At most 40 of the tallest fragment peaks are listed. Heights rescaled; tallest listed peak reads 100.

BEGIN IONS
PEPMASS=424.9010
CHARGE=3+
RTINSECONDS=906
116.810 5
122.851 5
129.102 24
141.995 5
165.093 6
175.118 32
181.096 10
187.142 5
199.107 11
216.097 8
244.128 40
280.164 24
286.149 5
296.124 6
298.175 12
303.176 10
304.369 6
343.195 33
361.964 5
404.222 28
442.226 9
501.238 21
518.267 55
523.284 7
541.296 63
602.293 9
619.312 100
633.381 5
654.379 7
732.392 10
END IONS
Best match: KDPTVITNTQR
Estimated confidence: 99%
Modifications: none
Formula: C53H93N17O19
Mass error: -1.7 ppm
Intensity explained: 82%
Backbone bonds with an ion: 8 of 10
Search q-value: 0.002
Source protein: Phosphoglycerate kinase (PCOR1329_LOCUS60961, A0ABN9VWM9)
Order taken from the database: K1-D2, P3-T4
Matched peaks:
- 619.312: y(5)
- 541.296: b(5)
- 518.267: y(4)
- 244.128: b(2)
- 175.118: y(1)
- 404.222: y(3)
- 280.164: internal-PTV-H2O
- 501.238: y(4)-NH3
- 298.175: internal-PTV
- 199.107: internal-PT
- 732.392: y(6)
- 181.096: internal-PT-H2O
- 303.176: y(2)
- 442.226: b(4)
- 602.293: y(5)-NH3
- 216.097: internal-TN
- 654.379: b(6)
- 523.284: b(5)-H2O
- 286.149: y(2)-NH3

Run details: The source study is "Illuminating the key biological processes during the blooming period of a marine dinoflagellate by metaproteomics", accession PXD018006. The material is from Prorocentrum donghaiense. The sample: material: cells (field phytoplankton); setting: coastal sea, dinoflagellate bloom area; extract: tryptic peptides, high-pH reversed-phase fraction. The proteins underwent trypsin digestion. Precursors were fragmented using HCD; instrument: Q Exactive HF.